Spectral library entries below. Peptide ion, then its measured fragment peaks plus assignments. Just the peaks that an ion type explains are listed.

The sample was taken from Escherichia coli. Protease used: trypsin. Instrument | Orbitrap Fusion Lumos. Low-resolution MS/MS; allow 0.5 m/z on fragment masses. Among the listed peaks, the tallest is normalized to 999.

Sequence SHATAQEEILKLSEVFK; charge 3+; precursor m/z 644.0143
197.14 287 y3²⁺ or a2
225.08 999 b2
294.21 433 y2
296.12 354 b3
468.19 247 b5
609.39 190 y5
854.30 489 b8
967.31 167 b9
Reliability: 99%

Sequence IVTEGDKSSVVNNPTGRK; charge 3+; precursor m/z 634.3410
185.14 999 a2
213.15 409 b2
231.10 179 y4²⁺
360.15 170 y3
461.43 127 y4
540.29 128 y5-H2O
558.26 734 y5 or b11²⁺
655.32 146 y6-NH3
672.29 231 y6 or b13²⁺
786.47 522 y7
787.35 128 y7 13C
845.23 218 y16²⁺
885.46 311 y8
886.40 175 y8 13C
1071.50 160 y10
1158.64 277 y11
Reliability: 99%